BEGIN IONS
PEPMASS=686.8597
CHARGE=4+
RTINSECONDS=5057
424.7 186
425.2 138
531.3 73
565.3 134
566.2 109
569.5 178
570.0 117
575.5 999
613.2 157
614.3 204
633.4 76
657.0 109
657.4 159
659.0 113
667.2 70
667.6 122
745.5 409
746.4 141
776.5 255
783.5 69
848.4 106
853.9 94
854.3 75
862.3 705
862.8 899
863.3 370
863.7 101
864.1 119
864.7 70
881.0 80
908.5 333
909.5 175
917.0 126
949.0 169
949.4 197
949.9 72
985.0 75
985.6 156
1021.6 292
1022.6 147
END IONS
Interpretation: [TMTpro]-LLVDYIPNHTSSDHPWFTAAR
Match confidence: 90%
Theoretical neutral mass: 2743.4043 Da; Precursor error: +2.0 ppm; Intensity explained: 58%; Bonds covered: 7 of 20; Protein match: Alpha-glucosidase/glycosyl hydrolase (KY5_0699, A0A291Q2K4); Residues whose order the peaks leave open: L1-L2, V3-D4, P7-D13, P15-W16, F17-R21
Peaks accounted for: 424.7 (y7++); 531.3 (b2+); 565.3 (y5+); 575.5 (y15+++); 613.2 (y16+++); 667.6 (y17+++); 745.5 (b4+); 746.4 (b4+ M+1); 776.5 (y20+++ or b17+++); 848.4 (y7+); 862.8 (y15++); 908.5 (b5+); 909.5 (b5+ M+1); 949.4 (b14++); 985.6 (y8+); 1021.6 (b6+); 1022.6 (b6+ M+1)

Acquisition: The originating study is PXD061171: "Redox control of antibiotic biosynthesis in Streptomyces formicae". Source species: Streptomyces formicae. Recorded for this sample: material: whole-cell biomass; medium: SFM agar; time: 5 days growth. Enzyme: trypsin. Mass spectrometer: Orbitrap Eclipse. Fragmentation method: CID. MS2 resolution: low (0.5 m/z tolerance).